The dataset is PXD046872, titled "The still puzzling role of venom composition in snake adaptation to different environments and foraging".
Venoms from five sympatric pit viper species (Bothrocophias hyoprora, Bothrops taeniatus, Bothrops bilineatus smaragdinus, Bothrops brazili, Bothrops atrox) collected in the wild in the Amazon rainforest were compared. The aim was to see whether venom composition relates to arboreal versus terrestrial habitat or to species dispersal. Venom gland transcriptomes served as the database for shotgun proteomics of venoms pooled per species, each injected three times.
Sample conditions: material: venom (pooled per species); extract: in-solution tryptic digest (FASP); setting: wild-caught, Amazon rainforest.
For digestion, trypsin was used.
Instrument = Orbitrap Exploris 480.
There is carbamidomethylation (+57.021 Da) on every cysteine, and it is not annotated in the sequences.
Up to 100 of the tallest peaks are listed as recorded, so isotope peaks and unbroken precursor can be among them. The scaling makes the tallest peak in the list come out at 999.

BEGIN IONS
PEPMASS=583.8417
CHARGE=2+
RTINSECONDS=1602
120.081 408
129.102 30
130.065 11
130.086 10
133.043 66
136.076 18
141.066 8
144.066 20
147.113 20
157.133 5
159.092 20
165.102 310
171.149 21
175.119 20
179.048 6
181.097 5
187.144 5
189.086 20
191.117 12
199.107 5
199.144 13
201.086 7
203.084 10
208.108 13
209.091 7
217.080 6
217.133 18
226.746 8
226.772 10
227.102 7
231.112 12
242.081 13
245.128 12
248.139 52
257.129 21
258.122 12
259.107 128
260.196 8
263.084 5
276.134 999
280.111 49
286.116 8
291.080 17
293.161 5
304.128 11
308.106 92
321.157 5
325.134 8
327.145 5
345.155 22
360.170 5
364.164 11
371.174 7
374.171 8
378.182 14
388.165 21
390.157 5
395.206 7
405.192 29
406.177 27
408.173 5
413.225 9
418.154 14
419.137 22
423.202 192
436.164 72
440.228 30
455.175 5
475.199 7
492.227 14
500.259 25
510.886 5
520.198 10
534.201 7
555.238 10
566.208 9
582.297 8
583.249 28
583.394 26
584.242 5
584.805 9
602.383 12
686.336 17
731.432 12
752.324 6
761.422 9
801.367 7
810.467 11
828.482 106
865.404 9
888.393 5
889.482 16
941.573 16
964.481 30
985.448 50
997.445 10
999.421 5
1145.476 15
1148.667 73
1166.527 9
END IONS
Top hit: QPLPETLQLK, probability 0.90
Modifications: none | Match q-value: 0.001 | Observed mass: 1165.669 Da | Order taken from the database: Q1-P2, T6-Q8
Ion assignments: y1 at 147.113, y2 at 260.196, y5 at 602.383, y6 at 731.432, y7 at 828.482, y8 at 941.573, y1-18 at 129.102, y1-17 at 130.086, y7-18 at 810.467, b2-18 at 208.108, b2-17 at 209.091, b7-18 at 761.422, b8-18 at 889.482